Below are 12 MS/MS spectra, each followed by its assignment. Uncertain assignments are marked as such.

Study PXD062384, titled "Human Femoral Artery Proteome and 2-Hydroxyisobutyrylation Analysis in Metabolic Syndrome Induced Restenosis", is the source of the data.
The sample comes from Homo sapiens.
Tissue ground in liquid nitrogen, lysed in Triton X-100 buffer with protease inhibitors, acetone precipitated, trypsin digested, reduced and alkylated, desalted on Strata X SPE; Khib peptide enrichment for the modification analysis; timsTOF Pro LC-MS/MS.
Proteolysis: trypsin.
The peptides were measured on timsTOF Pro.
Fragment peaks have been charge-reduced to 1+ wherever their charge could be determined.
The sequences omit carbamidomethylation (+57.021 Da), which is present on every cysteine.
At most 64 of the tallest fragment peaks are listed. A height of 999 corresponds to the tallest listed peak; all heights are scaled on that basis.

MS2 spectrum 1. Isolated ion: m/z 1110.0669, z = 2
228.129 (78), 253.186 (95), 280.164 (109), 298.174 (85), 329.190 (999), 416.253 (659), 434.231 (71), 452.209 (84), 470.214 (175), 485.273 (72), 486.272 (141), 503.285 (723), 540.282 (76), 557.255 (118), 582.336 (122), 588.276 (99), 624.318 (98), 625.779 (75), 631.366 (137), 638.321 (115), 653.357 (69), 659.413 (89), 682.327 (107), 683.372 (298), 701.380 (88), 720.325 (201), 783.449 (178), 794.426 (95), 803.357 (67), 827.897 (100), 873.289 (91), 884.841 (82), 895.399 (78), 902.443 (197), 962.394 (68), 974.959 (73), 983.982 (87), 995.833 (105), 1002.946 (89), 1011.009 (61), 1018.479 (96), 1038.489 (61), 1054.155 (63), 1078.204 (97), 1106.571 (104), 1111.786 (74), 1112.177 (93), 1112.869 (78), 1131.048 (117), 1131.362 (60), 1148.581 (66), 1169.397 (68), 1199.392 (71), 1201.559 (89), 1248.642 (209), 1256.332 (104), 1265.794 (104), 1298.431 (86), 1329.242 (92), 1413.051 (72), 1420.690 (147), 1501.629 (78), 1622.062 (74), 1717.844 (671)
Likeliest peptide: [Delta:H(2)C(2)]-IIYSPTVGDPIDEYTTVPGR [low, 40%]
Fragment assignments: {"b2": 253.186, "internal PTV-18": 280.164, "internal PTV": 298.174, "y3": 329.190, "b3": 416.253, "b4-18": 485.273, "b4": 503.285, "b5-18": 582.336, "y11^2": 624.318, "b6-18": 683.372, "b6": 701.380, "y17^2": 902.443, "y18-18^2": 974.959, "y18^2": 983.982}

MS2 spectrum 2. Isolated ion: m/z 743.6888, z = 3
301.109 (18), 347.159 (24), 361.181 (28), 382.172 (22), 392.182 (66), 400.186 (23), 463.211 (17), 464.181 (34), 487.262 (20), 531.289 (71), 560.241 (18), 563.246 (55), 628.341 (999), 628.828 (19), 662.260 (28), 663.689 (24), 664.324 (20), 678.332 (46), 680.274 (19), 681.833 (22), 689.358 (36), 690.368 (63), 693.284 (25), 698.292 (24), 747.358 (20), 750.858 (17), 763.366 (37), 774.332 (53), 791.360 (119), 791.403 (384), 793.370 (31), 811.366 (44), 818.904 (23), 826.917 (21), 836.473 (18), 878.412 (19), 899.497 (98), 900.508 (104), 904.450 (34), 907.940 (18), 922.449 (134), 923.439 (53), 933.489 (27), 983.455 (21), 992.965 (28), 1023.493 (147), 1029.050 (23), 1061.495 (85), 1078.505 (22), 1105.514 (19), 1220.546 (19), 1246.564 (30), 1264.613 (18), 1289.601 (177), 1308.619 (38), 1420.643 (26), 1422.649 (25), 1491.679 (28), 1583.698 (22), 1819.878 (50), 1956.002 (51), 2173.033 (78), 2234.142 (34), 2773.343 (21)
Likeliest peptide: DLYAN[Deamidated]NVLSGGTTMYPGIADR [medium, 75%] or DLYANN[Deamidated]VLSGGTTMYPGIADR [very low, 25%]
Fragment assignments, assuming the first: {"y3": 361.181, "b3": 392.182, "internal AN[Deamidated]NV": 400.186, "internal YAN[Deamidated]N": 464.181, "y5": 531.289, "b5-18": 560.241, "y6": 628.341, "a7": 763.366, "b7-17": 774.332, "b7": 791.360, "y7": 791.403, "b8": 904.450, "y8": 922.449, "y9": 1023.493, "b11": 1105.514, "b13-18": 1289.601, "b14-18": 1420.643, "b15-18": 1583.698, "y18-18": 1819.878}

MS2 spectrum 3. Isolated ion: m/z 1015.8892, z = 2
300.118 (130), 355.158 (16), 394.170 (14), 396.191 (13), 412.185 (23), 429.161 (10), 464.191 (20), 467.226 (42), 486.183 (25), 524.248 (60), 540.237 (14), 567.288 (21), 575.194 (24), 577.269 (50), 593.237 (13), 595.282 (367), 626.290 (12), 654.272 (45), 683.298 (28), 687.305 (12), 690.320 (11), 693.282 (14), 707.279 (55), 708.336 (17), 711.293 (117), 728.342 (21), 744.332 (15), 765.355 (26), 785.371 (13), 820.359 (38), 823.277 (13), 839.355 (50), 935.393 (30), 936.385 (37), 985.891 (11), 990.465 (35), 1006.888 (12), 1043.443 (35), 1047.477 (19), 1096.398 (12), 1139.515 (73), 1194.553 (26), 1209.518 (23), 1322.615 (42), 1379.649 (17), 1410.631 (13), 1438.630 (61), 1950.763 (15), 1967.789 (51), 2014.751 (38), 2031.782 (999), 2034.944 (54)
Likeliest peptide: TN[Deamidated]DDQTM[Oxidation]CLDINECER [medium, 65%] or TNDDQ[Deamidated]TM[Oxidation]CLDINECER [very low, 25%]
Source protein: Fibrillin-1 (FBN1, P35555) | Protein's organism: Homo sapiens
Fragment assignments, assuming the first: {"y3": 464.191, "b5": 575.194, "y4": 593.237, "y5": 707.279, "y6": 820.359, "b7": 823.277, "y7": 935.393, "parent-18^2": 1006.888, "b9": 1096.398}

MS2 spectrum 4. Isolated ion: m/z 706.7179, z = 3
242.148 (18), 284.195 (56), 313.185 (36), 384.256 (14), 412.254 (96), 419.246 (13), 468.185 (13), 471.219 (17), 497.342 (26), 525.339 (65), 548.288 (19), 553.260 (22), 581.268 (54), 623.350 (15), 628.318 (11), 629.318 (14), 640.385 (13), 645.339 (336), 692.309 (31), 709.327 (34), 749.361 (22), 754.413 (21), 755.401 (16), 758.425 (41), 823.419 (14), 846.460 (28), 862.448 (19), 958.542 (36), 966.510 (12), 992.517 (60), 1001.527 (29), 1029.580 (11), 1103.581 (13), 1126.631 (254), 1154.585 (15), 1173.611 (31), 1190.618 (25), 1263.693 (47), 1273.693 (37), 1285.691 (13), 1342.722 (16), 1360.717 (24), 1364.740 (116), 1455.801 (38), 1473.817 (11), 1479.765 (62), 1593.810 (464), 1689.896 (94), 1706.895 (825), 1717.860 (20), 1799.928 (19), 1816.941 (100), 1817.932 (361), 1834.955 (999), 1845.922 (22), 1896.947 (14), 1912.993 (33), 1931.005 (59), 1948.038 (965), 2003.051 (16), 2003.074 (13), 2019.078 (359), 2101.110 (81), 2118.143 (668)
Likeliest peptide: none found

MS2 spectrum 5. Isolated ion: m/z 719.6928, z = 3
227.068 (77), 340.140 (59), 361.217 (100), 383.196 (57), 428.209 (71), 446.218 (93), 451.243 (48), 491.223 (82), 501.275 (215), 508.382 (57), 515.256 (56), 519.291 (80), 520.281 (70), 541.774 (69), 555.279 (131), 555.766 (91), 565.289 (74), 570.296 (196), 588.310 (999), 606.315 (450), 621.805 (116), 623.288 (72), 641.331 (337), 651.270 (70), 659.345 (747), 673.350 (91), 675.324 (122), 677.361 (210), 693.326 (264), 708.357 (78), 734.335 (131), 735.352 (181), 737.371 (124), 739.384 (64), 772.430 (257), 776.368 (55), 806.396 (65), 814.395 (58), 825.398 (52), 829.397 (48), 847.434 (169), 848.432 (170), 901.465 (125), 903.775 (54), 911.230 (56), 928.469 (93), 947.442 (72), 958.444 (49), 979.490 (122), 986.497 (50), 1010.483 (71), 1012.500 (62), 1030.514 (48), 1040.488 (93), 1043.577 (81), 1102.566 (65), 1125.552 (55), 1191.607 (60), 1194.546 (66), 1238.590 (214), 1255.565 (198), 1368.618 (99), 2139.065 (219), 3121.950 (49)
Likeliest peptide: no confident match

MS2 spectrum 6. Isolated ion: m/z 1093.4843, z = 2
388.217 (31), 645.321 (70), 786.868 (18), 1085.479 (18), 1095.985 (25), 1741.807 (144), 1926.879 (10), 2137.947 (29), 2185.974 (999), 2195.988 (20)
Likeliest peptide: GSDGQP[Oxidation]GP[Oxidation]P[Oxidation]GPP[Oxidation]GTAGFP[Oxidation]GSP[Oxidation]GAK [very low, 20%] or GSDGQP[Oxidation]GPP[Oxidation]GP[Oxidation]P[Oxidation]GTAGFP[Oxidation]GSP[Oxidation]GAK [very low, 20%]
Fragment assignments, assuming the first: {"y4": 388.217, "y7": 645.321, "y19": 1741.807, "y21": 1926.879, "parent": 2185.974}

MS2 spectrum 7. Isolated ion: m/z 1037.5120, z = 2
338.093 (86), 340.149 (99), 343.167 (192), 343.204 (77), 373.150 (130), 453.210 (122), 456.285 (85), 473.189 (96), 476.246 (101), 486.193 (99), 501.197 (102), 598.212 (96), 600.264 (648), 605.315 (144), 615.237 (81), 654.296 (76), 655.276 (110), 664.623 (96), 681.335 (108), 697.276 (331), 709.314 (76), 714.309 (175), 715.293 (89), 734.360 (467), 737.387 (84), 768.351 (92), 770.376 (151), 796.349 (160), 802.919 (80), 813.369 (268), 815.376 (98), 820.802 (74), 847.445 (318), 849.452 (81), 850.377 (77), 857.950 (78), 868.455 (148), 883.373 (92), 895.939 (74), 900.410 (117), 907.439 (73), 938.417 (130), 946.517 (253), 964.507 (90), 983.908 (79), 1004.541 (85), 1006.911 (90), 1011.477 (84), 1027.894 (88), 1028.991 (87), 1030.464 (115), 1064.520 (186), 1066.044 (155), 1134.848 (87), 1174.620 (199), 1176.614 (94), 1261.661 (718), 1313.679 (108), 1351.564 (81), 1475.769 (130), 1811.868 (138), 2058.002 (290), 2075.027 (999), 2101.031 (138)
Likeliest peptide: VENQENVSN[Deamidated]LVIEDTELK [fairly high, 95%]
Elemental formula: C87H144N22O36 | Bonds covered: 9 of 17 | Source protein: Adenylyl cyclase-associated protein 1 (CAP1, Q01518) | Protein's organism: Homo sapiens
Fragment assignments: {"b3": 343.167, "b4-18": 453.210, "internal NQEN": 486.193, "internal ENQE": 501.197, "b5": 600.264, "y5": 605.315, "b6-17": 697.276, "b6": 714.309, "y6": 734.360, "b7-17": 796.349, "b7": 813.369, "y7": 847.445, "b8-17": 883.373, "b8": 900.410, "y8": 946.517, "parent-17^2": 1028.991, "y10": 1174.620, "y11": 1261.661}

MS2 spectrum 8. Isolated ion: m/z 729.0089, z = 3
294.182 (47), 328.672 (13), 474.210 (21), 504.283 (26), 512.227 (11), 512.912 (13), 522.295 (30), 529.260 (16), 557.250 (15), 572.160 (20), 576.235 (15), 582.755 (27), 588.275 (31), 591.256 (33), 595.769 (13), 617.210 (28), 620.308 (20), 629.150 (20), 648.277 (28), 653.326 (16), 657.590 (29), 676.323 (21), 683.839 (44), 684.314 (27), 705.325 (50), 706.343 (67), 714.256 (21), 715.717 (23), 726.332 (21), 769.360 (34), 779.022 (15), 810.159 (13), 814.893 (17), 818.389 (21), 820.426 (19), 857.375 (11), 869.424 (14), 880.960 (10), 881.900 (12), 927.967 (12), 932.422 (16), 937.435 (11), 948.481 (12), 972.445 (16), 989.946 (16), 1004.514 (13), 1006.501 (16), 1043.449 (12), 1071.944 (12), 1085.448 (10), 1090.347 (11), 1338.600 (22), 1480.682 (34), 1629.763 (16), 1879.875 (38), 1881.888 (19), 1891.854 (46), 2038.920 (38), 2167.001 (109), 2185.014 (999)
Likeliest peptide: ASFNHFDKD[Dehydrated]HGGALGPEEFK [very low, 35%]
Fragment assignments: {"y2": 294.182, "b5": 557.250, "b10-17^2": 582.755, "b10^2": 591.256, "b12^2": 648.277, "y18^3": 676.323, "y13^2": 683.839, "y6": 706.343, "y15^2": 814.893, "b17^2": 881.900, "b18-18^2": 937.435, "y10": 1004.514, "y17": 1879.875, "b18": 1891.854, "b19": 2038.920, "parent": 2185.014}

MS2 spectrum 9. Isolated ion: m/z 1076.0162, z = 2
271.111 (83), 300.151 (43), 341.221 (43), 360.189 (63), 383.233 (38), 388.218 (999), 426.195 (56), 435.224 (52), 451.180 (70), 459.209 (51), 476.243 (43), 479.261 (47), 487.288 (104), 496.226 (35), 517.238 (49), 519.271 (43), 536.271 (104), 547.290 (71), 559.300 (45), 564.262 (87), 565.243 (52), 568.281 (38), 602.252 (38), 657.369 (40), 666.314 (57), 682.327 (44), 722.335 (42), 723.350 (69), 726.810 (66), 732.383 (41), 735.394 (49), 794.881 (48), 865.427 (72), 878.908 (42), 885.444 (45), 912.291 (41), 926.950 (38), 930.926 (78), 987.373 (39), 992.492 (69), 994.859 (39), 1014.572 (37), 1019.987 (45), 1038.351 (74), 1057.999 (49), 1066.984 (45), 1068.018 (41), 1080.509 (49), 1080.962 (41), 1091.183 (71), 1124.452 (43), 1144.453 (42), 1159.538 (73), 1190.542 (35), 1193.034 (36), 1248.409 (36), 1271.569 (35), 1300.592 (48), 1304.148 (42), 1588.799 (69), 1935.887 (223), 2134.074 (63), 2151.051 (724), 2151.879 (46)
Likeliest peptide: ITYGETGGN[Ammonia-loss]SPVQEFTVPGSK [very low, 35%]
Fragment assignments: {"b3-18": 360.189, "y4": 388.218, "b4": 435.224, "internal TYGE": 451.180, "y5": 487.288, "a5": 536.271, "b5": 564.262, "b7": 722.335, "y7": 735.394, "y18-17^2": 878.908, "y9": 992.492, "b12": 1159.538}

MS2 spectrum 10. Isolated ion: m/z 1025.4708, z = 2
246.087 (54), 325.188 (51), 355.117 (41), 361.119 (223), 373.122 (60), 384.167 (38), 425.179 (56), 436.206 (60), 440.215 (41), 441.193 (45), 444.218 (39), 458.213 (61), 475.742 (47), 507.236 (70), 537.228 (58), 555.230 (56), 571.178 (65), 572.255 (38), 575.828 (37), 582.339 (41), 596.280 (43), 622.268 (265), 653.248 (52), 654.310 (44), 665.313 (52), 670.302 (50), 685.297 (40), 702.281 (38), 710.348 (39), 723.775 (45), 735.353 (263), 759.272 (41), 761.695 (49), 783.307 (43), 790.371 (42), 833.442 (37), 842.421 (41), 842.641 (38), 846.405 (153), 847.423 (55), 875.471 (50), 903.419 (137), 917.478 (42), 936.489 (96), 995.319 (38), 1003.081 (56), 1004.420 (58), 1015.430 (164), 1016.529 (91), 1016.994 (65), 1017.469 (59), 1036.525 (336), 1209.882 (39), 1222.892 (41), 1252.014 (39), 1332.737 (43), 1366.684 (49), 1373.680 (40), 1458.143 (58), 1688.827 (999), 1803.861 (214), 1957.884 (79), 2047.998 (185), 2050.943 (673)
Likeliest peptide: NMDPLNDNVTSLLN[Deamidated]ASSDK with an M+1 precursor [medium, 75%]
Fragment assignments: {"b2": 246.087, "internal PLN": 325.188, "b3": 361.119, "y4": 436.206, "internal DPLN": 440.215, "y5": 507.236, "y6": 622.268, "b6": 685.297, "y7": 735.353, "b7-17": 783.307, "y10": 1036.525, "y16": 1688.827, "y17": 1803.861}

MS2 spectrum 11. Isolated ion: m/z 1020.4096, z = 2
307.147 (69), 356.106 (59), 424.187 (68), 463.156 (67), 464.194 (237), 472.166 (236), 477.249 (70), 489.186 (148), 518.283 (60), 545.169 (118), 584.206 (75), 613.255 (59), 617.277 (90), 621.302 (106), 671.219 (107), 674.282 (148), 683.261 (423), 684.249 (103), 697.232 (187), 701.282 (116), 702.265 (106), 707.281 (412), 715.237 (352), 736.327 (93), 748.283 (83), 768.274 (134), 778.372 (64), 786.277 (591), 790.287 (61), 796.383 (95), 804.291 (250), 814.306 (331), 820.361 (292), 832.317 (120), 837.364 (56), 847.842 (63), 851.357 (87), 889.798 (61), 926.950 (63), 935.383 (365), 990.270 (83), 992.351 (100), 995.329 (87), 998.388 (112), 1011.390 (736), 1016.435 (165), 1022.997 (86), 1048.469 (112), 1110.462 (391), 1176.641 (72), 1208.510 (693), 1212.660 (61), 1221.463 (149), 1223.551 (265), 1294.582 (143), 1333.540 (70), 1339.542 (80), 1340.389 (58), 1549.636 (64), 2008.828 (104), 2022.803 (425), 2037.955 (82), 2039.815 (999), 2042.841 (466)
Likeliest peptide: [Delta:H(2)C(2)]-TNDDQTMCLDINECER [medium, 70%]
Fragment assignments: {"y3": 464.194, "b4": 472.166, "b6-18": 683.261, "b6-17": 684.249, "b6": 701.282, "y5": 707.281, "b7-18": 814.306, "y6": 820.361, "b7": 832.317, "y7": 935.383, "b8": 992.351, "parent-18^2": 1011.390, "y8": 1048.469, "y9": 1208.510, "b11": 1333.540, "y10": 1339.542, "parent": 2039.815}

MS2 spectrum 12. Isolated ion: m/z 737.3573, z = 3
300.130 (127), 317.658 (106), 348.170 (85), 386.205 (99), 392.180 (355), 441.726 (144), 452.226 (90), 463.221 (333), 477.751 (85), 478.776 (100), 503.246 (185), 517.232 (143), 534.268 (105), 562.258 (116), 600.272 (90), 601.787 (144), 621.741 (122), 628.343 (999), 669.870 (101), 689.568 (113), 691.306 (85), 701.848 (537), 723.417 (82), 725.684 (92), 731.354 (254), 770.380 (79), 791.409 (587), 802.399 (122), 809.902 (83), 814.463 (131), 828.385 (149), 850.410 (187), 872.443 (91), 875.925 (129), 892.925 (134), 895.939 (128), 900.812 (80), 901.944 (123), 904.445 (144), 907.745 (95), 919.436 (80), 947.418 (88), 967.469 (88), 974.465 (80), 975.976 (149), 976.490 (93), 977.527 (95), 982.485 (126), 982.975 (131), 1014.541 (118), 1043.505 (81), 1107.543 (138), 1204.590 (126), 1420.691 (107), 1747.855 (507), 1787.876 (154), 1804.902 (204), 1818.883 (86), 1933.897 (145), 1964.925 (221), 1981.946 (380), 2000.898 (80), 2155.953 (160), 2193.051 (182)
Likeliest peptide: unknown